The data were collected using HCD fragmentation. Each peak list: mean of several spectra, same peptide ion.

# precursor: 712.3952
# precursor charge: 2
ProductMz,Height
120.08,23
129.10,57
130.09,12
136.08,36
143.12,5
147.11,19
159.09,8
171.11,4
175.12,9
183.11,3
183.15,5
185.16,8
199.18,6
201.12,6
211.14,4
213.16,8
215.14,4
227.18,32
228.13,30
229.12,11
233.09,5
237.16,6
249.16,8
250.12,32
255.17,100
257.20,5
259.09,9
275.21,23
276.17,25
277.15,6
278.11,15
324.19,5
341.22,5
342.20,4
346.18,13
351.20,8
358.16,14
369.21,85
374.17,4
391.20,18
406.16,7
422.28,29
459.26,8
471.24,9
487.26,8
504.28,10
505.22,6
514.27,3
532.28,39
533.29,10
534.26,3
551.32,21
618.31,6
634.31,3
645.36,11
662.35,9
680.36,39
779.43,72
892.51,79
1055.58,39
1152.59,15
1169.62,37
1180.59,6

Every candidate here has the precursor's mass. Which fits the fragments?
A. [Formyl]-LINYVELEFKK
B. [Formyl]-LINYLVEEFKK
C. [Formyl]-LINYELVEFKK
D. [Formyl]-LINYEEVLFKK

Answer: B, [Formyl]-LINYLVEEFKK. Matched b and y ions per candidate: 10 for A, 13 for B, 10 for C and 9 for D.

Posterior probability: 99%
Fragment matches:
255.17	b2
369.21	b3
892.51	y7
779.43	y6
129.10	y1-H2O
680.36	y5
532.28	b4
1055.58	y8
1169.62	y9
136.08	imm Y
250.12	int. NY-CO
227.18	a2
228.13	int. IN
422.28	y3
276.17	int. FK
120.08	imm F
275.21	y2
551.32	y4
147.11	y1
391.20	int. INY
278.11	int. NY
1152.59	y9-NH3
358.16	int. VEE
130.09	y1-NH3
645.36	b5
229.12	int. VE
504.28	a4
533.29	b4 M+1
662.35	y5-H2O
471.24	int. LVEE
259.09	int. EE
185.16	int. LV-CO
213.16	int. LV
249.16	int. YL-CO
351.20	b3-H2O
406.16	int. EEF
277.15	int. YL
201.12	int. VE-CO
505.22	int. VEEF
237.16	b2-H2O
257.20	y2-H2O
341.22	a3
324.19	int. LVE-H2O
342.20	int. LVE
514.27	b4-H2O
534.26	int. EEFK